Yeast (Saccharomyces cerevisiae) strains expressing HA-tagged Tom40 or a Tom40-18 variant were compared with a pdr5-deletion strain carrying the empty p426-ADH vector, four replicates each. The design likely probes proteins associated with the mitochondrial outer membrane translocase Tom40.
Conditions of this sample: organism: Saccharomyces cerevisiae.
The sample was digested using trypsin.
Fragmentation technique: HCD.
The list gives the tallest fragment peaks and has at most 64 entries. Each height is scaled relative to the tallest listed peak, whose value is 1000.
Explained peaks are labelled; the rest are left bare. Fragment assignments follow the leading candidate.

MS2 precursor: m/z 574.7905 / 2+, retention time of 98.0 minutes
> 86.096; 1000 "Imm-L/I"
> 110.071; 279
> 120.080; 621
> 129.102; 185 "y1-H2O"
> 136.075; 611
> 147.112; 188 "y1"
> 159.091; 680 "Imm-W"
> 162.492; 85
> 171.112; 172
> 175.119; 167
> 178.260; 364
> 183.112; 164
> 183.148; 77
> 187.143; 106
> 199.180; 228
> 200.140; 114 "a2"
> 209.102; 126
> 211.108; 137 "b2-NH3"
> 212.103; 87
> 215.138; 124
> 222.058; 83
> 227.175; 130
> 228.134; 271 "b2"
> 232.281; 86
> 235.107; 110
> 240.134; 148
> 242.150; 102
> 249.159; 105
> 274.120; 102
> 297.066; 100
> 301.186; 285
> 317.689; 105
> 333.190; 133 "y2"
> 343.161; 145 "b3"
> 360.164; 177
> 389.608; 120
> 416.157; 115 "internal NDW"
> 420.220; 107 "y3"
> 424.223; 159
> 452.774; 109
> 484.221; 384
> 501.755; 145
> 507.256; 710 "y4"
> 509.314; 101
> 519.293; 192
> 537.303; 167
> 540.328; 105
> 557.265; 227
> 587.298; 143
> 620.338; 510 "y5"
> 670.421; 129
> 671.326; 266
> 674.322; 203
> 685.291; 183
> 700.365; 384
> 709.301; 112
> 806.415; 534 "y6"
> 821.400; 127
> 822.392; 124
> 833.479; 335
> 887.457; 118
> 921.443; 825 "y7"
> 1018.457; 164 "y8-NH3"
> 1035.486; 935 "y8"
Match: INDWLSSWK
ID confidence: 99%
Close rivals: none
Monoisotopic mass: 1147.5662 Da
Error: +0.2 ppm
Share of listed intensity explained: 44%
Bond coverage: 8 of 8
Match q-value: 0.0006